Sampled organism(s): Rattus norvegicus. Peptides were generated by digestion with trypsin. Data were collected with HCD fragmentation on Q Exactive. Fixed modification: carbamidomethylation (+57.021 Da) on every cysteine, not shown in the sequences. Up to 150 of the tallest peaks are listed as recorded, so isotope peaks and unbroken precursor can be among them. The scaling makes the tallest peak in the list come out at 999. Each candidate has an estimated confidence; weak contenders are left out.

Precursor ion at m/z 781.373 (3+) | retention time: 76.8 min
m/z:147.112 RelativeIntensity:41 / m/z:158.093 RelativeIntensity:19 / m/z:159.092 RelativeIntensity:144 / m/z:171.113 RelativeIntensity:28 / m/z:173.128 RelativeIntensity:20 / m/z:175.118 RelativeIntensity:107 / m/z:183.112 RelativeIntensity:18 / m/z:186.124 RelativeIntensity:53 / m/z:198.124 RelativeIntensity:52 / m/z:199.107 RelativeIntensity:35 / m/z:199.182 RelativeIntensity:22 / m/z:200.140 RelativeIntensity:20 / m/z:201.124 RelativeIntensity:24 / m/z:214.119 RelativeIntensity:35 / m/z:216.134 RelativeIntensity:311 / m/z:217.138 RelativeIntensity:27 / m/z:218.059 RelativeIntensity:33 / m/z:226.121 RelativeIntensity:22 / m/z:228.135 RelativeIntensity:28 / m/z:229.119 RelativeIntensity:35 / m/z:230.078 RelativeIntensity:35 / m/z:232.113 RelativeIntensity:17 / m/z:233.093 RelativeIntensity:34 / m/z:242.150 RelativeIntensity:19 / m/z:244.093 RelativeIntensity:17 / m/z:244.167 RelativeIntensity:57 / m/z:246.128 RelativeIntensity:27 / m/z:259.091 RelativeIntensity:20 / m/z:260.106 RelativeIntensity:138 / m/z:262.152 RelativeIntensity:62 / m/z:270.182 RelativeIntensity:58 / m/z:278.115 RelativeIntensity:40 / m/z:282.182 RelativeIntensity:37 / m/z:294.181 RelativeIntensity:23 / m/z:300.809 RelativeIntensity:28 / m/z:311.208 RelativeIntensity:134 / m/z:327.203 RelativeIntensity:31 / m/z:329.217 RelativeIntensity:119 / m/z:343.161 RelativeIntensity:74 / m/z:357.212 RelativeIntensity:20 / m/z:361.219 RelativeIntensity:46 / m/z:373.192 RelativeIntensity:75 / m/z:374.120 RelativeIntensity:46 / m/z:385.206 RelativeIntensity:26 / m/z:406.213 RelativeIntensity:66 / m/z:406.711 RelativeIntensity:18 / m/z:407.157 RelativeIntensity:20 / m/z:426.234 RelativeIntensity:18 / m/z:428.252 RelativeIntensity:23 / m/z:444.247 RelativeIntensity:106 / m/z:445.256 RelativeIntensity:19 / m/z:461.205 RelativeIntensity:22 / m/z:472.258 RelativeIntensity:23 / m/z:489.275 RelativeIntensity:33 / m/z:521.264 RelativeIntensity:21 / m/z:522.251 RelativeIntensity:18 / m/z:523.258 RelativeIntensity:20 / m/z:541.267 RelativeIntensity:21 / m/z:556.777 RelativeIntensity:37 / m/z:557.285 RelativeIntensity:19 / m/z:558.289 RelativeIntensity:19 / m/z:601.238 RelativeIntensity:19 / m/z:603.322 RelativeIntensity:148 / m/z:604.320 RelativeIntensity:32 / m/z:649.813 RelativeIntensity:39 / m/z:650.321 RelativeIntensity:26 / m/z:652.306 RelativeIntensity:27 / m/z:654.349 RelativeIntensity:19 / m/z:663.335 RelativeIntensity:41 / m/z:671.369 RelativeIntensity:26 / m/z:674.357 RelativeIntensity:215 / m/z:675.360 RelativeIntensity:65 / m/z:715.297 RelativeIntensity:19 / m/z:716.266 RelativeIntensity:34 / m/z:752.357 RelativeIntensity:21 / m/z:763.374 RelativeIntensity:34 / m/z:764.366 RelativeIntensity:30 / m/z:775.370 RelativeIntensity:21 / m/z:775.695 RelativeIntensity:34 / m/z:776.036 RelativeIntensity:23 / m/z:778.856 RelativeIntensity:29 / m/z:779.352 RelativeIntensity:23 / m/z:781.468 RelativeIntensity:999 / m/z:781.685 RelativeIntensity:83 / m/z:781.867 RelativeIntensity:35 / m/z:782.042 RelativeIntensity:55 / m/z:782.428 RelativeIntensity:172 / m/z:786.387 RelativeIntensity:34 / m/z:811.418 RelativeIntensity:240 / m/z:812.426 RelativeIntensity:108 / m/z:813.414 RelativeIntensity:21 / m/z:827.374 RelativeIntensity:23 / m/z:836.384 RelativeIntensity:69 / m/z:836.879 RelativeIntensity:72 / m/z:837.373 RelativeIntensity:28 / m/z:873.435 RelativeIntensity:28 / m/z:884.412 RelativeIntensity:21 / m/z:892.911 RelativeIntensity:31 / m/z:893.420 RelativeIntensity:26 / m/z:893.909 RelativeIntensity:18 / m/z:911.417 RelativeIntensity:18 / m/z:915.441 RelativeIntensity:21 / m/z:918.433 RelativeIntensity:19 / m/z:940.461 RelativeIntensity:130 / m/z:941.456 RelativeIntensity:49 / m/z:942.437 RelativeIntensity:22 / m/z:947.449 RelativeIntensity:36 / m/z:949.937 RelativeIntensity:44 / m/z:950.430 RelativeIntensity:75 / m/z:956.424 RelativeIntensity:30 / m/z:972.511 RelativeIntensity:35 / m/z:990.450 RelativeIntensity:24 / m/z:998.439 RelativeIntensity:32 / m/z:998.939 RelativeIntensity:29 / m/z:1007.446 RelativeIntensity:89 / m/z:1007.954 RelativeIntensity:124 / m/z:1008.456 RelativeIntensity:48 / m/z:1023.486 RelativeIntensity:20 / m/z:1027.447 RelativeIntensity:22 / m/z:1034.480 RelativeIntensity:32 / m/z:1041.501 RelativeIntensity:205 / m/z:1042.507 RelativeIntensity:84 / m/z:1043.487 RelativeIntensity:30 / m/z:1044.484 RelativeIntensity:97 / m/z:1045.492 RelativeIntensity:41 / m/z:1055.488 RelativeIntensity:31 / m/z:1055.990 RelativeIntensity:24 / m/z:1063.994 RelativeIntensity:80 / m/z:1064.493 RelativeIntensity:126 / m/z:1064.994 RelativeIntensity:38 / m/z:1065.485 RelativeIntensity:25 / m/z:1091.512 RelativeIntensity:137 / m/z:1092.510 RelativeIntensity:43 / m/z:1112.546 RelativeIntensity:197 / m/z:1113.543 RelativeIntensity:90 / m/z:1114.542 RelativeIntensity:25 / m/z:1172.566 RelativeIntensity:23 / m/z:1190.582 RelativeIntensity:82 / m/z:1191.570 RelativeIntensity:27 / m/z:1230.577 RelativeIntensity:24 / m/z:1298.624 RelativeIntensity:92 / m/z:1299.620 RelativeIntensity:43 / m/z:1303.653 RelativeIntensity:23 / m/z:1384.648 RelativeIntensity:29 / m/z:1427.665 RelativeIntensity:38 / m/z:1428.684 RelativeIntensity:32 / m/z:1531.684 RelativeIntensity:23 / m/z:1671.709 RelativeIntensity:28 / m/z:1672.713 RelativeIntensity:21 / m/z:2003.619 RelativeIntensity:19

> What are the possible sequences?
SKLDNLDEEWATEHANQVSR - very high, 99%

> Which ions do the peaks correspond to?
b(2)+: 216.134
y(7)+: 811.418
y(6)+: 674.357
y(9)+: 1041.501
y(10)+: 1112.546
y(5)+: 603.322
W immonium: 159.092
b(3)-H2O+: 311.208
y(8)+: 940.461
y(18)++ 13C: 1064.493
y(17)++ 13C: 1007.954
b(3)+: 329.217
y(7)+ 13C: 812.426
y(1)+: 175.118
b(4)+: 444.247
b(9)+: 1044.484
y(11)+: 1298.624
y(10)+ 13C: 1113.543
y(17)++: 1007.446
y(9)+ 13C: 1042.507
y(18)++: 1063.994
internal LDN: 343.161
y(14)++ 13C: 836.879
y(14)++: 836.384
y(7)++: 406.213
y(6)+ 13C: 675.360
y(2)+: 262.152
b(2)-H2O+: 198.124
y(17)++ 13C2: 1008.456
y(3)+: 361.219
internal DEE: 374.120
y(16)++: 949.937
y(11)+ 13C: 1299.620
b(9)+ 13C: 1045.492
y(11)++: 649.813
y(12)+: 1427.665
y(18)++ 13C2: 1064.994
y(10)++: 556.777
internal LD: 229.119
internal DN: 230.078
b(2)-NH3+: 199.107
b(7)+: 786.387
precursor-NH3+++: 775.695
y(4)+: 489.275
y(5)+ 13C: 604.320
y(17)-H2O++: 998.439
y(15)++: 892.911
y(18)-NH3++: 1055.488
y(13)++: 778.856
b(12)-H2O+: 1384.648
y(17)-H2O++ 13C: 998.939
y(14)+: 1671.709
internal NL: 228.135
b(2)+ 13C: 217.138
y(15)++ 13C: 893.420
b(6)+: 671.369
y(10)+ 13C2: 1114.542
internal LD-CO: 201.124
b(10)+: 1230.577
y(18)-NH3++ 13C: 1055.990
b(13)+: 1531.684
y(14)-H2O++: 827.374
precursor-NH3+++ 13C: 776.036
y(4)-NH3+: 472.258
y(13)++ 13C: 779.352
b(9)-NH3+: 1027.447
y(14)+ 13C: 1672.713
y(19)+++: 752.357
y(15)-NH3++: 884.412
b(8)+: 915.441
precursor-H2O+++: 775.370
y(9)++: 521.264
b(5)-NH3+: 541.267
y(9)-H2O+: 1023.486
internal EE: 259.091
internal NL-CO: 200.140
internal KLD: 357.212
b(6)-NH3+: 654.349
y(1)-NH3+: 158.093
b(4)-H2O+: 426.234
y(7)++ 13C: 406.711